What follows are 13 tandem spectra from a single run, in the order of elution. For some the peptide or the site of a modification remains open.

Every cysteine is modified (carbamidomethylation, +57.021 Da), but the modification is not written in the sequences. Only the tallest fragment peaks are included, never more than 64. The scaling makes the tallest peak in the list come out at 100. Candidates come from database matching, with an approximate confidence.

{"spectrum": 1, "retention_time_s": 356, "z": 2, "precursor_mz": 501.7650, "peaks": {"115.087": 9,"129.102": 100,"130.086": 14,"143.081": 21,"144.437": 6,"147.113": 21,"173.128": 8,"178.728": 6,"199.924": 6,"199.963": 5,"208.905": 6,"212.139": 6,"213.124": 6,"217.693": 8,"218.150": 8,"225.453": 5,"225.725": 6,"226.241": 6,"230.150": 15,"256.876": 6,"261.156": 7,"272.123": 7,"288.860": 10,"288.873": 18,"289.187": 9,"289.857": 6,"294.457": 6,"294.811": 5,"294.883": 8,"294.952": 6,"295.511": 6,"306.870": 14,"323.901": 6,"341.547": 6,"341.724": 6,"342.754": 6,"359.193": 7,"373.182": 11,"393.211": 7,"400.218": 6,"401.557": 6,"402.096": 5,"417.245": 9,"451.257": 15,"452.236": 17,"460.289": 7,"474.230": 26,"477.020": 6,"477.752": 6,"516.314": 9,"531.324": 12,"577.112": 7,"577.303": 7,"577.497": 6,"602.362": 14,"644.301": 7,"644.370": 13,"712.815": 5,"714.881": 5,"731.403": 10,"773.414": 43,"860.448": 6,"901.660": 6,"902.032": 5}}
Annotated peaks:
- y1 +K, 147.11
- y3 +AK[+114.0429], 460.29
- y4 +A, 531.32
- y5 +A, 602.36
- y6 +E, 731.40
- y7 +E, 860.45
- b2 +AA, 143.08
- b3 +E, 272.12
- y1-H2O, 129.10
- y1-NH3, 130.09
- a2, 115.09
Ranking:
- AAEEAAAK[+114.0429]K | very strong, 99%
Modifications: a diglycine remnant of ubiquitin on K8
Elemental formula: C41H71N13O16
Precursor neutral mass: 1001.515 Da
Residues the ladder does not order: A7-K8
Likely co-fragmented peptide: TKEQVQAAK, charge 2, m/z 501.78; its peaks: y2 218.15, b2 230.15, y3 289.19, b3 359.19, y4 417.25, y5 516.31, y6 644.37, y7 773.41

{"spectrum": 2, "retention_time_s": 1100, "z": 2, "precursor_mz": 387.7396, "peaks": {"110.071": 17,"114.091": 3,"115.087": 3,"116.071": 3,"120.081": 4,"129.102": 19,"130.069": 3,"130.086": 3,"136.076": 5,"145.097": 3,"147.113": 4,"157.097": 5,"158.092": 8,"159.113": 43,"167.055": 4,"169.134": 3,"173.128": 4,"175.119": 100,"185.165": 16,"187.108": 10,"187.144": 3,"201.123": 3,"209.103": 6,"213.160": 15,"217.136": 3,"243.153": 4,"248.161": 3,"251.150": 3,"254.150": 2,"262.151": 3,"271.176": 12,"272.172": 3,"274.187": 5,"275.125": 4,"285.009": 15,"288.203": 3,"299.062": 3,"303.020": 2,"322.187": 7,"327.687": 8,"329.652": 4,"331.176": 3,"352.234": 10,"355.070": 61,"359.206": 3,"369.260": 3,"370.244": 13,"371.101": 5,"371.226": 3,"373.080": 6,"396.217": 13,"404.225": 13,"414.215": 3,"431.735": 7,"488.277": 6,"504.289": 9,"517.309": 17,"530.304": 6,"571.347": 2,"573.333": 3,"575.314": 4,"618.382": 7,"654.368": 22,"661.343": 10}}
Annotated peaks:
- y1 +K, 147.11
- y2 +T, 248.16
- y6, 618.38
- b2 +GV, 157.10
- y1-NH3, 130.09
- a2, 129.10
Ranking:
- GVATVVTK | strong, 90%
Modifications: none
Elemental formula: C34H63N9O11
Precursor neutral mass: 773.465 Da
Residues the ladder does not order: G1-V2, A3-V6
Likely co-fragmented peptide: SVLAHHLGATR, charge 3, m/z 387.89; its peaks: y1 175.12, b2 187.11, b4 371.23, y4 404.23, y5 517.31, y6 654.37

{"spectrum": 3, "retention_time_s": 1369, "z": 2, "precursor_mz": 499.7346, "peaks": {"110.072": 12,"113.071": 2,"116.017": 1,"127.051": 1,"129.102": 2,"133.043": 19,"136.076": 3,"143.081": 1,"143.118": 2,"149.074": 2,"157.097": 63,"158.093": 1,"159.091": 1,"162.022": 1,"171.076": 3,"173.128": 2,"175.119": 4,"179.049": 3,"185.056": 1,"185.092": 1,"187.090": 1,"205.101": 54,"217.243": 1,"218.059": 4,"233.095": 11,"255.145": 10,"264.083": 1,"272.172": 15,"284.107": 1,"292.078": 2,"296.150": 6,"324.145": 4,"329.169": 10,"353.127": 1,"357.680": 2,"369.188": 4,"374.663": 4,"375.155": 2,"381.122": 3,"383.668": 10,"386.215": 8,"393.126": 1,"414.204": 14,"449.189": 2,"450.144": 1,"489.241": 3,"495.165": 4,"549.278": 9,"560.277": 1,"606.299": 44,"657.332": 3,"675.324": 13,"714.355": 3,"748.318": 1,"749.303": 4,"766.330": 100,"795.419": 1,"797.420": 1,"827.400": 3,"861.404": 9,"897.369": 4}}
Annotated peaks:
- y1 +R, 175.12
- y2 +P, 272.17
- y6, 675.32
- y7 +W, 861.40
- b2 +HW, 324.15
- y1-NH3, 158.09
- y2-NH3, 255.15
- a2, 296.15
- imm. H, 110.07
- imm. C(cam), 133.04
- imm. W, 159.09
Ranking:
- HWGCVSPR | strong, 90%
Modifications: only the fixed ones
Elemental formula: C43H63N15O11S
Precursor neutral mass: 997.455 Da
Residues the ladder does not order: G3-S6
Likely co-fragmented peptide: TMCGYNPR, charge 2, m/z 499.71; its peaks: b2 233.10, y3 386.22, b3 393.13, b4 450.14, y4 549.28, y5 606.30, y6 766.33, y7 897.37

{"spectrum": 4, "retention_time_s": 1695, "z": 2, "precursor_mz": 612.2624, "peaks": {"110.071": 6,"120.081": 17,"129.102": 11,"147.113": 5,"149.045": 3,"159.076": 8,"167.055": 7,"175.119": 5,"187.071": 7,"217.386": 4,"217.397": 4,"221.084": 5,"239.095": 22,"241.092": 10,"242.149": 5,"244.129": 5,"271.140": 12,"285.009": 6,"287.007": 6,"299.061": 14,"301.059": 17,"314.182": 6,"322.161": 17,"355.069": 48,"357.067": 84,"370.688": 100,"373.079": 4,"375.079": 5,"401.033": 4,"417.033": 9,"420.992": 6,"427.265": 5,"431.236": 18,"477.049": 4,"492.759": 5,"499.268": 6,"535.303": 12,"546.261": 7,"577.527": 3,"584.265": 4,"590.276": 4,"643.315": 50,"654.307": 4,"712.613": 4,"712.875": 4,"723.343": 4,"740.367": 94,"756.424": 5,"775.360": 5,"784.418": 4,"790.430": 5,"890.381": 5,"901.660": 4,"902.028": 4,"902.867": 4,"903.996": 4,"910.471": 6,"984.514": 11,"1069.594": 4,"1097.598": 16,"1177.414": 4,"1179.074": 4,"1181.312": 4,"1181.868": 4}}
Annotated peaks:
- y1 +K, 147.11
- y5, 590.28
- y7 +NA, 775.36
- y8 +D, 890.38
- b2 +DA, 187.07
- y1-H2O, 129.10
- y2-NH3, 244.13
- y6-H2O, 643.32
- y6-H2O++, 322.16
- a2, 159.08
- imm. F, 120.08
Ranking:
- DAFDNAAEENK | very strong, 99%
Modifications: none
Elemental formula: C50H74N14O22
Precursor neutral mass: 1222.510 Da
Residues the ladder does not order: D1-A2, N5-A6, A7-N10

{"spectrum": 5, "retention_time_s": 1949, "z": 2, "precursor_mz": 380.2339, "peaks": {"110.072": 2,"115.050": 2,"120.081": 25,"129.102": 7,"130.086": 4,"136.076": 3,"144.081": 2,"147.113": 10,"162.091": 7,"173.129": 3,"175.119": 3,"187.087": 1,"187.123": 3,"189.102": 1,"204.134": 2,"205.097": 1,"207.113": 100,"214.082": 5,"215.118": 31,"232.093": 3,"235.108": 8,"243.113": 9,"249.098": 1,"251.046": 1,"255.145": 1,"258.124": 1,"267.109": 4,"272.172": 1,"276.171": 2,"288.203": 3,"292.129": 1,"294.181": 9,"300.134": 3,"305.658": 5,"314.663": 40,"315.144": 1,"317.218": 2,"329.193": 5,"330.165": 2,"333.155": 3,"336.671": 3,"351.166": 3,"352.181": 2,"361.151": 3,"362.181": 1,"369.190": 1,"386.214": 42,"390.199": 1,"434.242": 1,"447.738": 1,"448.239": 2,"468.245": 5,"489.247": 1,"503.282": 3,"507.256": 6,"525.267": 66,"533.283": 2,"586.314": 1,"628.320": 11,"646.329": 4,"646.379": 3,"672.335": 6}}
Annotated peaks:
- y1 +K, 147.11
- y2 +G, 204.13
- y3 +I, 317.22
- y6 +SEI, 646.38
- b3 +LSE, 330.17
- y1-H2O, 129.10
- y1-NH3, 130.09
- a2, 173.13
Ranking:
- LSEIIGK | moderate, 80%
- LSELLGK | very weak, 10%
Precursor neutral mass: 758.453 Da

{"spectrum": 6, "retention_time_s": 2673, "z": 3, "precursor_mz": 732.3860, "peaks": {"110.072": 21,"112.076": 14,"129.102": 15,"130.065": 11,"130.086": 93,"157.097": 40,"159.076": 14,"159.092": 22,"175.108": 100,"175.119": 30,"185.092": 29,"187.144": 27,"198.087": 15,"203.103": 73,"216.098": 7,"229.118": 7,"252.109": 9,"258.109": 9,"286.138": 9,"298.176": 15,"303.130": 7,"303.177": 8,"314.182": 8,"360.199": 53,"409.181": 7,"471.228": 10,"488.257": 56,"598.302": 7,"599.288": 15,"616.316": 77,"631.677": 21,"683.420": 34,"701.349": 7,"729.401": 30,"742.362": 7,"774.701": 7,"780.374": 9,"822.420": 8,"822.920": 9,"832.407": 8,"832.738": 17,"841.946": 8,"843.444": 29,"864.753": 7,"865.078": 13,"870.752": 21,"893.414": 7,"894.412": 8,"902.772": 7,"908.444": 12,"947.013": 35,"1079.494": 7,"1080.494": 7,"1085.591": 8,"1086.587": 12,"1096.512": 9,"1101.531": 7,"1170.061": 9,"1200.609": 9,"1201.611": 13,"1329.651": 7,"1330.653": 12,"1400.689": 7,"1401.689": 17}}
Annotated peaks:
- y1 +R, 175.12
- y2 +Q, 303.18
- y6, 683.42
- y13++, 841.95
- y15++ +PL, 947.01
- b3 +GSA, 216.10
- b4 +S, 303.13
- b3-H2O, 198.09
Ranking:
- GSASPLEK[+114.0429]EQNEKPLGLQR | weak, 55%
- GSASPLEKEQNEK[+114.0429]PLGLQR | very weak, 35%
Precursor neutral mass: 2194.136 Da

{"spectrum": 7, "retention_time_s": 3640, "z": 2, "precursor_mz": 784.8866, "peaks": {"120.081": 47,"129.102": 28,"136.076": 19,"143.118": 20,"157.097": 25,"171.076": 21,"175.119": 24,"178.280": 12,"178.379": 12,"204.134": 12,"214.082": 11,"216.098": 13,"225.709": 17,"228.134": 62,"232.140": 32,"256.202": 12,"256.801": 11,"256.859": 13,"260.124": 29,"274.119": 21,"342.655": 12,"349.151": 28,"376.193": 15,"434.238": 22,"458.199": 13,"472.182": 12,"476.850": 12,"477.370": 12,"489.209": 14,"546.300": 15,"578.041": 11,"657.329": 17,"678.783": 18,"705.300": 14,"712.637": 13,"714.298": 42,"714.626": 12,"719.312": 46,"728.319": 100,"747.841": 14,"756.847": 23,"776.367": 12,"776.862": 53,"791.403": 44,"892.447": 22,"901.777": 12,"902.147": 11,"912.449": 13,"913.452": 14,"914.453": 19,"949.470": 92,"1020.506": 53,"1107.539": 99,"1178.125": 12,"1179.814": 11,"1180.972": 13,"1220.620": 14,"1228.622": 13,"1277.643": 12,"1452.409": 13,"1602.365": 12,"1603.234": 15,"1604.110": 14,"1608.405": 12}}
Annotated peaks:
- y1 +R, 175.12
- y4 +GGS, 376.19
- y6 +GL, 546.30
- y9 +GST, 791.40
- y10 +T, 892.45
- y11 +G, 949.47
- y12 +A, 1020.51
- y13 +S, 1107.54
- y14 +L, 1220.62
- y15 +G, 1277.64
- b4, 349.15
- b3-H2O, 274.12
- p-NH3++, 776.37
- internal SAG, 216.10
- internal GLG, 228.13
- imm. F, 120.08
Ranking:
- GSFGLSAGTGSTGLGGSR | very strong, 99%
Modifications: none
Elemental formula: C64H105N21O25
Precursor neutral mass: 1567.759 Da
Residues the ladder does not order: G1-F3, G10-T12, G13-L14, G15-S17

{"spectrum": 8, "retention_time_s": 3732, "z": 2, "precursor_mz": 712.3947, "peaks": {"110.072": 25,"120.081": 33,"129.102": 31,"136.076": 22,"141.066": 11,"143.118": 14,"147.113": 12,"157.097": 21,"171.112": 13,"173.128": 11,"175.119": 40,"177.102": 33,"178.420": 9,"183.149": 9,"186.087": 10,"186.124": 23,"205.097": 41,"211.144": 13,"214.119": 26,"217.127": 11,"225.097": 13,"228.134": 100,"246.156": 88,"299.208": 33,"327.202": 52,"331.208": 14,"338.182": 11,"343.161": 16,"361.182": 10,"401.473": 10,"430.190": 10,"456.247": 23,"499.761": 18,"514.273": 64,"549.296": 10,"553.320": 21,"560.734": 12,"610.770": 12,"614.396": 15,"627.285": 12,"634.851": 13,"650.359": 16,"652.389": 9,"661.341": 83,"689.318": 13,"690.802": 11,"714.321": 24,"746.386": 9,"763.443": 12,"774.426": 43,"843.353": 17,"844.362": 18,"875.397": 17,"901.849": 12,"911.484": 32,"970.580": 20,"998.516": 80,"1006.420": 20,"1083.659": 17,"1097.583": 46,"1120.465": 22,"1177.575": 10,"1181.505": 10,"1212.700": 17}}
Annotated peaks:
- y1 +R, 175.12
- y5, 514.27
- y6 +F, 661.34
- y7 +I, 774.43
- y8 +H, 911.48
- y8++, 456.25
- y9 +S, 998.52
- y9++, 499.76
- y10 +V, 1097.58
- y10++, 549.30
- b2 +GV, 157.10
- b3 +A, 228.13
- b4 +V, 327.20
- b7 +VSH, 650.36
- b8 +I, 763.44
- a2, 129.10
- a4, 299.21
- internal VA-CO, 143.12
- internal VA, 171.11
- internal GQ, 186.09
- internal SH, 225.10
- internal SHI, 338.18
- imm. H, 110.07
- imm. F, 120.08
Ranking:
- GVAVVSHIFPGGQR | very strong, 99%
Modifications: none
Elemental formula: C64H102N20O17
Precursor neutral mass: 1422.775 Da
Residues the ladder does not order: G1-V2, P10-Q13

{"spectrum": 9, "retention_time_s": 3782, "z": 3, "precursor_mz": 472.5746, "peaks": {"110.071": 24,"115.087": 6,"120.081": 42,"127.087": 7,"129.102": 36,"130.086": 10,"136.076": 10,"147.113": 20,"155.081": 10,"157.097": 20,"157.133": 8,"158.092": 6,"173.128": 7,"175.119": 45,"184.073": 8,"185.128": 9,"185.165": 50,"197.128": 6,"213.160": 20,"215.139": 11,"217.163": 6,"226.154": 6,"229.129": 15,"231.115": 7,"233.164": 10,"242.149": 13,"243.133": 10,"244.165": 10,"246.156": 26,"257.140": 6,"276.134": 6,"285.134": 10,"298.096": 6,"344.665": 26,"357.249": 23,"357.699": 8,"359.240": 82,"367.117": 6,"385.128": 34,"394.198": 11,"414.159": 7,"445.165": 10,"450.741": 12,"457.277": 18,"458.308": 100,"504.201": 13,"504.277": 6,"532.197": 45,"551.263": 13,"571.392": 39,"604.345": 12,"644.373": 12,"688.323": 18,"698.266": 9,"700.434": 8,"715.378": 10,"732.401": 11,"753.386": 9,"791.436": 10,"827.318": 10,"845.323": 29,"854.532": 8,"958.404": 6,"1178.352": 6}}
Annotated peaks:
- y1 +R, 175.12
- y2 +A, 246.16
- y3 +I, 359.24
- y4 +V, 458.31
- y5 +I, 571.39
- y6 +E, 700.43
- b3 +SCH, 385.13
- b4 +F, 532.20
- b7 +PSE, 845.32
- b8 +I, 958.40
- y1-NH3, 158.09
- y2-NH3, 229.13
- b3-H2O, 367.12
- b6-H2O, 698.27
- b7-H2O, 827.32
- b7-H2O++, 414.16
- a4, 504.20
- internal IA-CO, 157.13
- internal IA, 185.13
- internal IV-CO, 185.17
- internal IV, 213.16
- internal EI-CO, 215.14
- internal EI, 243.13
- internal HF-CO, 257.14
- internal HF, 285.13
- internal CH, 298.10
- internal CHF, 445.17
- imm. H, 110.07
- imm. F, 120.08
Ranking:
- SCHFPSEIVIAR | very strong, 99%
Modifications: only the fixed ones
Elemental formula: C62H98N18O18S
Precursor neutral mass: 1414.702 Da
Residues the ladder does not order: S1-H3, P5-S6

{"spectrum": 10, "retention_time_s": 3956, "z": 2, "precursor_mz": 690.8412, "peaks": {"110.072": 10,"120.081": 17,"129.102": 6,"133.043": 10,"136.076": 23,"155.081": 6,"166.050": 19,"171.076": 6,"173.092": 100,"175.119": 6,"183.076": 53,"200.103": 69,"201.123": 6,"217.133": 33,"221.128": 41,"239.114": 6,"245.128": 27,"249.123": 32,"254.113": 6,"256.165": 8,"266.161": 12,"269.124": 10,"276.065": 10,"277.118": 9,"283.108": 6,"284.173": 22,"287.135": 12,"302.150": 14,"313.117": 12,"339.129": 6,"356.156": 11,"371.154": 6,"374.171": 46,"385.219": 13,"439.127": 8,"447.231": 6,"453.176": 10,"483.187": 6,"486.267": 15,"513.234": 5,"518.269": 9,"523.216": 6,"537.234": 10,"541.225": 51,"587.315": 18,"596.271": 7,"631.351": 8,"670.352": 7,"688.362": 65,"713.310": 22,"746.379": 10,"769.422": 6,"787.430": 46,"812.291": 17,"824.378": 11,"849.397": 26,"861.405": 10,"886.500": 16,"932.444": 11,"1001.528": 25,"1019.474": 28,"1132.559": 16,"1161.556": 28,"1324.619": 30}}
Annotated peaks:
- y1 +R, 175.12
- y4 +SAN, 447.23
- y5 +A, 518.27
- y6 +I, 631.35
- y7 +D, 746.38
- y8 +D, 861.41
- y9 +A, 932.44
- y10 +S, 1019.47
- y11 +L, 1132.56
- b2 +TF, 249.12
- a2, 221.13
- imm. F, 120.08
Ranking:
- TFLSADDIASANR | very strong, 99%
Modifications: none
Elemental formula: C58H93N17O22
Precursor neutral mass: 1379.668 Da
Residues the ladder does not order: T1-F2, S10-N12

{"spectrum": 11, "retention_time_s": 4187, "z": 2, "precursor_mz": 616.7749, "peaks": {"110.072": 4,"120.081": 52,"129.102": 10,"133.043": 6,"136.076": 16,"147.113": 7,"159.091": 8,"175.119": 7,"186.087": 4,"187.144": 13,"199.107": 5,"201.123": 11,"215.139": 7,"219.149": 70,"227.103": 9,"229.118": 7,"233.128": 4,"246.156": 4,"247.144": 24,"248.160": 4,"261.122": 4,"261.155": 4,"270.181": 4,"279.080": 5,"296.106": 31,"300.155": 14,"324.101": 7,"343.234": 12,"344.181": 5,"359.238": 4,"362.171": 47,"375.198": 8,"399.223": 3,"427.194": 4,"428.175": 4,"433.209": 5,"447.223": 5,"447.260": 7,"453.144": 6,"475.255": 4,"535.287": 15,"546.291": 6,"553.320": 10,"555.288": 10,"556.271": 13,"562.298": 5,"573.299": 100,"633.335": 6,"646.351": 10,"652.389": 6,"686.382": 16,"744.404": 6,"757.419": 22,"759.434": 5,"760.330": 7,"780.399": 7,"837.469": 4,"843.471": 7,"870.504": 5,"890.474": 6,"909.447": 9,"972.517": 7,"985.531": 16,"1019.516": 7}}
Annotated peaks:
- y1 +K, 147.11
- y2 +T, 248.16
- y4 +WQ, 562.30
- y5 +A, 633.34
- y6 +F, 780.40
- y7 +E, 909.45
- b2 +CY, 324.10
- b3 +E, 453.14
- y1-H2O, 129.10
- a1, 133.04
- a2, 296.11
- imm. F, 120.08
- imm. Y, 136.08
- imm. W, 159.09
Ranking:
- CYEFAWQTK | very strong, 99%
Modifications: only the fixed ones
Elemental formula: C57H77N13O16S
Precursor neutral mass: 1231.535 Da
Residues the ladder does not order: C1-Y2, W6-Q7
Likely co-fragmented peptide: FVDIAIPTNNK, charge 2, m/z 616.34; its peaks: b2 247.14, y2 261.16, b3 362.17, y3 375.20, b4 475.26, b5 546.29, y5 573.30, y6 686.38, y7 757.42, y8 870.50, y9 985.53

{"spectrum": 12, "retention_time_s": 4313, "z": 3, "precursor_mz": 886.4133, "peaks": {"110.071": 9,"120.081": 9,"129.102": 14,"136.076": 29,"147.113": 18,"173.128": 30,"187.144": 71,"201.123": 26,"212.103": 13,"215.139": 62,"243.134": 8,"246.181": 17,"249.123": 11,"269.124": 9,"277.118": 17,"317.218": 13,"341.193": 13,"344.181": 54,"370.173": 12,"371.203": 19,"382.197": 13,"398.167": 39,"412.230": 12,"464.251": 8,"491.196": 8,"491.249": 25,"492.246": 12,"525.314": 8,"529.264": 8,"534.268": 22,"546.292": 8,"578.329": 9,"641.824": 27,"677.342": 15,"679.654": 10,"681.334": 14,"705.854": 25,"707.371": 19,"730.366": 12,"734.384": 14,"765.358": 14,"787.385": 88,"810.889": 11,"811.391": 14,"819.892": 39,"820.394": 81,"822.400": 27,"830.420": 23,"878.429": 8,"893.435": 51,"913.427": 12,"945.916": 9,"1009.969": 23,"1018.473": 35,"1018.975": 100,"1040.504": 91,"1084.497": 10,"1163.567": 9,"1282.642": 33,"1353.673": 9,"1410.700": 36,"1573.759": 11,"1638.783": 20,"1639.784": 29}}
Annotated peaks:
- y1 +K, 147.11
- y3 +GH, 341.19
- y4 +A, 412.23
- y5 +L, 525.31
- y11, 1163.57
- y16, 1638.78
- y16++, 819.89
- y20++, 1018.47
- b2 +TL, 215.14
- b3 +E, 344.18
- b4 +F, 491.25
- y1-H2O, 129.10
- y16-H2O++, 810.89
- y20-NH3++, 1009.97
- a2, 187.14
- internal PNG, 269.12
- internal PNGE, 398.17
- imm. H, 110.07
- imm. F, 120.08
- imm. Y, 136.08
- y16-H2O++ isotope, 811.39
- y16 isotope, 1639.78
Ranking:
- TLEFMPNGEPGTGYGACHNVLAGHK | strong, 90%
Modifications: only the fixed ones
Elemental formula: C115H173N33O36S2
Precursor neutral mass: 2656.218 Da
Residues the ladder does not order: T1-L2, P6-E9, P10-Y14, G15-V20, G23-H24

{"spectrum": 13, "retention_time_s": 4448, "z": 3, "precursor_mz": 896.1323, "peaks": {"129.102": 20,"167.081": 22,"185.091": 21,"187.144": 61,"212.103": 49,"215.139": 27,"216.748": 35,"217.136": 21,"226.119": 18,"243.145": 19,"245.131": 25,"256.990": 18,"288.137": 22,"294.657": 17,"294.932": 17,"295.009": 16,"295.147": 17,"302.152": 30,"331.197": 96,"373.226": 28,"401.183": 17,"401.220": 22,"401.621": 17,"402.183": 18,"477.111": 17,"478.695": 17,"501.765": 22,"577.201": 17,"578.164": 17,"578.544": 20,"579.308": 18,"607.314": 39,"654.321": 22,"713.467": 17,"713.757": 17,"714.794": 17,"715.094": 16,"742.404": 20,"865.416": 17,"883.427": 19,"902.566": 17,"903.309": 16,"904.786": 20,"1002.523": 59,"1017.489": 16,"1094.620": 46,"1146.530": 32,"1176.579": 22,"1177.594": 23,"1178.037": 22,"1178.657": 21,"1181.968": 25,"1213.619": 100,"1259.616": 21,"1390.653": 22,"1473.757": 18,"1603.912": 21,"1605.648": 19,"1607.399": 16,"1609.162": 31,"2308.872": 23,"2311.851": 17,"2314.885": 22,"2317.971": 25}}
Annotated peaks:
- y3 +PSK, 331.20
- y11, 1213.62
- y11++, 607.31
- b2 +TI, 215.14
- b9, 1002.52
- b9++, 501.77
- b11 +SS, 1176.58
- b14 +PSI, 1473.76
- y1-H2O, 129.10
- a2, 187.14
Ranking:
- TINKPLTSM[+15.9949]SSPSIPNPSWTTVPSK | weak, 60%
Precursor neutral mass: 2685.375 Da

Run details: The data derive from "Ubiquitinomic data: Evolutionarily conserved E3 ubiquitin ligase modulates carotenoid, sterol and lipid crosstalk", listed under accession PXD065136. The sample analysed here came from Phaffia rhodozyma. The proteins were cleaved with trypsin. Measured on Q Exactive HF-X (HCD).